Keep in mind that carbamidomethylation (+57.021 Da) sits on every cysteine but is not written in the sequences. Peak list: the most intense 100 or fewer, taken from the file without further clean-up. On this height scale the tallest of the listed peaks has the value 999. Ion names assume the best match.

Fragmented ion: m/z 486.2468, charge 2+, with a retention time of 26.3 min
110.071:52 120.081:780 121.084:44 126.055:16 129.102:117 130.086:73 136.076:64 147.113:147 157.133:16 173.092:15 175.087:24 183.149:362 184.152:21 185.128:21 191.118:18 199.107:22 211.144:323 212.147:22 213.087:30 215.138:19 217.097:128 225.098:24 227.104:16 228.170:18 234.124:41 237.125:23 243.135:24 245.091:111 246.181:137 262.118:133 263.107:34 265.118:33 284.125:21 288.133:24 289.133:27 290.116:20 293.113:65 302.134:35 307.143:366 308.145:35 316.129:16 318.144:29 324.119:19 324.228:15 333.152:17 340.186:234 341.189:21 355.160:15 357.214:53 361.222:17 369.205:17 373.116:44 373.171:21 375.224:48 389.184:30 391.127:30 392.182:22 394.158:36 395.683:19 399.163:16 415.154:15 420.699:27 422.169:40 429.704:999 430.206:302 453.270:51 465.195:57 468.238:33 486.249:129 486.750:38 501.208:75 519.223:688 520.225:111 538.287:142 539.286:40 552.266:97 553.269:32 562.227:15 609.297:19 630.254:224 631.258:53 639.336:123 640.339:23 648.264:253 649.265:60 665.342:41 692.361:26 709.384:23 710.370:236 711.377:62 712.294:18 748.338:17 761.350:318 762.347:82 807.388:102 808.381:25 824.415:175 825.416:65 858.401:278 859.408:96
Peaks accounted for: 147.113 y1 | 307.143 y2 | 422.169 y3 | 519.223 y4 | 648.264 y5 | 761.350 y6 | 858.401 y7 | 429.704 y7 2+ | 211.144 b2 | 324.228 b3 | 453.270 b4 | 129.102 y1-H2O | 130.086 y1-NH3 | 289.133 y2-H2O | 290.116 y2-NH3 | 501.208 y4-H2O | 630.254 y5-H2O | 420.699 y7-H2O 2+ | 183.149 a2 | 486.249 p 2+ | 199.107 internal EP-CO | 213.087 internal PD | 215.138 internal LE-CO | 227.104 internal EP | 243.135 internal LE | 340.186 internal PLE | 373.116 internal PDC | 552.266 internal PLEPD | 712.294 internal PLEPDC | 184.152 a2 isotope | 212.147 b2 isotope | 308.145 y2 isotope | 341.189 internal PLE isotope | 430.206 y7 2+ isotope | 486.750 p 2+ isotope | 520.225 y4 isotope | 553.269 internal PLEPD isotope | 631.258 y5-H2O isotope | 649.265 y5 isotope | 762.347 y6 isotope | 859.408 y7 isotope
Rank 1: IPLEPDCK
How sure: 99%
Modifications: only the fixed ones
Precursor mass error: -0.3 ppm
Matched intensity: 63%
Bond coverage: 7 of 7
Observed mass: 970.479 Da

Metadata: Recorded for this sample: run type: standard. Peptides were fragmented with HCD. The sample consists of synthetic peptides.